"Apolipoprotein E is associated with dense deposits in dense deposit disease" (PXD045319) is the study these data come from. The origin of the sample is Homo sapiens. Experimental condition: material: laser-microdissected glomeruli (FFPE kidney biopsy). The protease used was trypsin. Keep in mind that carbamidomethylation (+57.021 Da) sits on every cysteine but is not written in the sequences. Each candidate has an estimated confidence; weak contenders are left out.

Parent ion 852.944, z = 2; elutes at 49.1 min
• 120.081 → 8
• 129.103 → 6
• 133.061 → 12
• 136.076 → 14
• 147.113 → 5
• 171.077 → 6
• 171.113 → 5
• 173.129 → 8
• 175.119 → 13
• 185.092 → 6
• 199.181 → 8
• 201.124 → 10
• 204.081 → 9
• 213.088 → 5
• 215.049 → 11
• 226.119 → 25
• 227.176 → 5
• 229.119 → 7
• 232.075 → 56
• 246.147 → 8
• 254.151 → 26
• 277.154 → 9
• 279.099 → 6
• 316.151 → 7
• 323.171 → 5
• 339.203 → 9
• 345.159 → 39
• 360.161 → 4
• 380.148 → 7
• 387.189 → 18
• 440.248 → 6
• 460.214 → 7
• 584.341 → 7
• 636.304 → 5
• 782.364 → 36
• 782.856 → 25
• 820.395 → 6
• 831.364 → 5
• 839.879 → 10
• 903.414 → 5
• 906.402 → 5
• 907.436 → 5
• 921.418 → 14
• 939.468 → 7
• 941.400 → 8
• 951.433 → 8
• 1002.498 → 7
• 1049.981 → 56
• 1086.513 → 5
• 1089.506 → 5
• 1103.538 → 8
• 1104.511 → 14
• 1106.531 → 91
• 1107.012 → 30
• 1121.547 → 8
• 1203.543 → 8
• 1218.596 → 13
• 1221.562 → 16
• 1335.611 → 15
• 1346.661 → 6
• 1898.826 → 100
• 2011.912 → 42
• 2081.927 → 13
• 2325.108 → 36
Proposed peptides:
1. LSGSNPYTTVTPQIIN [probable]
PTMs: none
Explained intensity: 13%
Bond coverage: 7 of 15
Precursor neutral mass: 1703.873 Da
Stretches of unproven order: L1-S2, G3-T8, T9-T11
Interpreted peaks:
mz,ion
133.061,y1
246.147,y2
584.341,y5
201.124,b2
820.395,b8
1121.547,b11
1218.596,b12
1346.661,b13
229.119,y2-NH3
903.414,b9-H2O
1002.498,b10-H2O
1103.538,b11-H2O
1104.511,b11-NH3
173.129,a2
136.076,immonium Y